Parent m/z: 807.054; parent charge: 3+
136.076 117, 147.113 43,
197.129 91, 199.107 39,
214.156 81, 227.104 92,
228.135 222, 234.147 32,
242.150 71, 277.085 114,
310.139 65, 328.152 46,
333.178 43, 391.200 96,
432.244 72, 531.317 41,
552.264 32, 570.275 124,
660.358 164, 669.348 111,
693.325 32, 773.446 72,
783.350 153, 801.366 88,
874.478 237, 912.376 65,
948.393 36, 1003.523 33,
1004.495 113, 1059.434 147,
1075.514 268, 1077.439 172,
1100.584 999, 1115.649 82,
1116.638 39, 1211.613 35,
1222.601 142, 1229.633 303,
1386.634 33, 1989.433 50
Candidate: QLAEETEM(+15.99)EIEPETIEVVDAK, very high
PTMs: oxidation on M8
Molecular formula: C102H167N23O42S
Calculated monoisotopic mass: 2418.1360 Da
Protein: Probable ribosome biogenesis protein RLP24 (LOC113503438, A0A7E5WKA3)
Residues: 145-165
Observed mass: 2418.140 Da
Fragment matches:
m/z 147.113: y1
m/z 199.107: EP-CO internal
m/z 214.156: a2
m/z 227.104: EP internal
m/z 242.150: b2
m/z 277.085: EM(+15.99) internal
m/z 310.139: PET-H2O internal
m/z 328.152: PET internal
m/z 333.178: y3
m/z 432.244: y4
m/z 531.317: y5
m/z 570.275: PETIE internal
m/z 660.358: y6
m/z 669.348: PETIEV internal
m/z 773.446: y7
m/z 783.350: b7-H2O
m/z 801.366: b7
m/z 874.478: y8
m/z 948.393: b8
m/z 1003.523: y9
m/z 1059.434: b9-H2O
m/z 1077.439: b9
m/z 1100.584: y10
m/z 1211.613: y11-H2O
m/z 1229.633: y11

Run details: Species in the dataset: Spodoptera frugiperda and Trichoplusia ni. Experimental condition: strain: High Five; material: cells; extract: tryptic peptides, high pH reversed-phase prefractionated; method: MaxQuant Andromeda peak list, HCD FTMS. The digesting enzyme was trypsin. Fragment m/z values are singly charged equivalents where a charge could be assigned, and as recorded otherwise.